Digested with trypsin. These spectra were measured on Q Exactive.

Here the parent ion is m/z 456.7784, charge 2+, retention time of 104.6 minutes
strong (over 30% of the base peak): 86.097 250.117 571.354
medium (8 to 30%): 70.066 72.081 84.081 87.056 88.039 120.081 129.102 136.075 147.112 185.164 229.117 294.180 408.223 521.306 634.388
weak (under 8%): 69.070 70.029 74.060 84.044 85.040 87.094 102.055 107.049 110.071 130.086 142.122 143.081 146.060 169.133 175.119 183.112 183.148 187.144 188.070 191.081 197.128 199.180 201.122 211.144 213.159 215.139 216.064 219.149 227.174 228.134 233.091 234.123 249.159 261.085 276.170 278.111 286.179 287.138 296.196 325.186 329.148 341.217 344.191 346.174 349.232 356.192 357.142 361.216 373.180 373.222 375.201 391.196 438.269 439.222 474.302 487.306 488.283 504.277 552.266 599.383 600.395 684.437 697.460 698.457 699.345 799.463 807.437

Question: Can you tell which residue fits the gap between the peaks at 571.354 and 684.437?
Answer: A residue mass of 113.084, that of leucine or isoleucine (L/I), matches the observed gap of 113.083.

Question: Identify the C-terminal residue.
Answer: That is arginine (R).

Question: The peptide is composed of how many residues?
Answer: Peptide length = 8 residues.

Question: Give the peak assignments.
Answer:
86.097  imm. L/I
571.354  y5
72.081  imm. V
229.117  b2
88.039  imm. D
70.066  imm. P
175.119  y1
286.179  y5++
684.437  y6
201.122  a2
474.302  y4
799.463  y7
361.216  y3
344.191  y3-NH3

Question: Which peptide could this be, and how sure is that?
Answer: {"IDIPISVR": "confident"}

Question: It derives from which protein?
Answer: Ubiquitin ligase-binding protein BUL1 (BUL1, P48524), residues 965 to 972.

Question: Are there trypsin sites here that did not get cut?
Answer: It has none.

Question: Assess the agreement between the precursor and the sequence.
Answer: m/z (calc) = 456.7793; error = -1.9 ppm.